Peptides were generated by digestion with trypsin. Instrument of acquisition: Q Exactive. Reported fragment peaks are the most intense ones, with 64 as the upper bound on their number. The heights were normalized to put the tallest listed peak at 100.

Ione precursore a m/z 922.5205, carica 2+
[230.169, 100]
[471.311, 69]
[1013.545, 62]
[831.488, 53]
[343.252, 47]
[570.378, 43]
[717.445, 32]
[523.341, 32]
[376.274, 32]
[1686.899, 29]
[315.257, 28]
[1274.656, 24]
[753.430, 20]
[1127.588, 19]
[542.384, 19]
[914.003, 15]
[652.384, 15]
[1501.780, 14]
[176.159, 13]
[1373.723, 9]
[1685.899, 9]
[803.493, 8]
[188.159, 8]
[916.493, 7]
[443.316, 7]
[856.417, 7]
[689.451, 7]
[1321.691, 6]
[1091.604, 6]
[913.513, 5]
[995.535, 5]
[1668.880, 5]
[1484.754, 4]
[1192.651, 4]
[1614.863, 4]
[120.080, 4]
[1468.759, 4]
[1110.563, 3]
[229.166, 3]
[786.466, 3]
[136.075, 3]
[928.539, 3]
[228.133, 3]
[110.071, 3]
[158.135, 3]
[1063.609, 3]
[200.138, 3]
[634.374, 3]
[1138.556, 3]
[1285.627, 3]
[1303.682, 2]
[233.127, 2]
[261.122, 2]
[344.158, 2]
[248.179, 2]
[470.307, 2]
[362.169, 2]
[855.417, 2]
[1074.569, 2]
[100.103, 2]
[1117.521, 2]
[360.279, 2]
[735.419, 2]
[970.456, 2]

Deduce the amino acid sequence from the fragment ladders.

The precursor ion (m/z 922.5205, charge 2+) has a neutral mass of 1843.026 Da.

From the C-terminus, the y series, with water plus one proton (19.018) as its origin:
y1 376.274: +357.256 = K(+229.16)
y2 523.341: +147.067 = F
y3 652.384: +129.043 = E
y4 753.430: +101.046 = T
y5 916.493: +163.063 = Y
y6 1013.545: +97.052 = P
y7 1127.588: +114.043 = N
y8 1274.656: +147.068 = F
y9 1373.723: +99.067 = V
y10 1501.780: +128.057 = Q
From the last y ion up to MH+: 342.25 = L/I with the terminal +229.16

We read the b series from the N-terminus, starting from a proton (1.007):
b1 343.252: +342.245 = L/I with the terminal +229.16
b2 471.311: +128.059 = Q
b3 570.378: +99.067 = V
b4 717.445: +147.067 = F
b5 831.488: +114.043 = N
b6 928.539: +97.051 = P
b7 1091.604: +163.065 = Y
b8 1192.651: +101.047 = T
b9 1321.691: +129.040 = E
b10 1468.759: +147.068 = F
(MH+ - H2O) less the final b ion: 357.26 = K(+229.16)

The matched sequence, [TMT6plex]-IQVFNPYTEFK[TMT6plex], has a theoretical mass of 1843.029 Da. The steps do not tell L from I, so the letters chosen there are not shown by the ladders.

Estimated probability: 99%
Explained peaks:
immonium F: 120.080
immonium Y: 136.075
QV-CO internal: 200.138
QV internal: 228.133
intact tag: 230.169
PY-CO internal: 233.127
PY internal: 261.122
a1: 315.257
b1: 343.252
PYT-H2O internal: 344.158
PYT internal: 362.169
y1: 376.274
a2: 443.316
b2: 471.311
y2: 523.341
a3: 542.384
b3: 570.378
y3-H2O: 634.374
y3: 652.384
a4: 689.451
b4: 717.445
y4-H2O: 735.419
y4: 753.430
a5: 803.493
b5: 831.488
prec-H2O 2+: 913.513
prec-NH3 2+: 914.003
y5: 916.493
b6: 928.539
y6-H2O: 995.535
y6: 1013.545
a7: 1063.609
b7-NH3: 1074.569
b7: 1091.604
y7-NH3: 1110.563
y7: 1127.588
b8: 1192.651
y8: 1274.656
b9-H2O: 1303.682
b9: 1321.691
y9: 1373.723
b10: 1468.759
y10-NH3: 1484.754
y10: 1501.780